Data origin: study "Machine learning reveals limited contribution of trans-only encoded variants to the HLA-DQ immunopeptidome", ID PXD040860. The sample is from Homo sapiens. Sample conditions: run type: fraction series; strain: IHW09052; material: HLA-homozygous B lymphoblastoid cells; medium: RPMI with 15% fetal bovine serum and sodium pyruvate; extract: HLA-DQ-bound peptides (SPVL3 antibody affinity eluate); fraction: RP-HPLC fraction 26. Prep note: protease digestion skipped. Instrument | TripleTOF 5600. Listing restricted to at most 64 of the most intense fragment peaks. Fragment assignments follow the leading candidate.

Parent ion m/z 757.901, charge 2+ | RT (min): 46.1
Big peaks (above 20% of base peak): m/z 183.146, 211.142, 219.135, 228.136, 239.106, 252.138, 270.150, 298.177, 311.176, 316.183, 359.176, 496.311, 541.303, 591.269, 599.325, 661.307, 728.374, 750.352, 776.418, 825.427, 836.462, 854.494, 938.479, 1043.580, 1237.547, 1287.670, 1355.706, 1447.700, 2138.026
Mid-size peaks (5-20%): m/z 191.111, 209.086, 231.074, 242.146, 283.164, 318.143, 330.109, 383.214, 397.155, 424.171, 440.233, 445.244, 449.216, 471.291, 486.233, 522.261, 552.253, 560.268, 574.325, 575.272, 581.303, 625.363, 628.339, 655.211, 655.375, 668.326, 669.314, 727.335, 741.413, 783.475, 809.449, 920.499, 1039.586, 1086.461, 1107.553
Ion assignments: 219.135 [y2]; 316.183 [y3]; 445.244 [y4]; 661.307 [y6]; 1043.580 [y10]; 1287.670 [y12]; 228.136 [b2]; 359.176 [b3]; 741.413 [b7]; 854.494 [b8]; 298.177 [y3-H2O]; 836.462 [b8-H2O]; 252.138 [PAT-H2O internal]; 270.150 [PAT internal]; 330.109 [CEP internal]; 496.311 [PATII internal]; 599.325 [PATIIC internal]
Proposed peptide: INMLPATIICEPIS (confidence 0.99)
PTMs: none; Calculated monoisotopic mass: 1513.7884 Da; Intensity explained: 37%; Bond coverage: 8 of 13; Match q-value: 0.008; Protein: Ceramide glucosyltransferase (UGCG, Q16739); Location: 281-294; Stretches of unproven order: I1-N2, P5-T7, I9-C10, I13-S14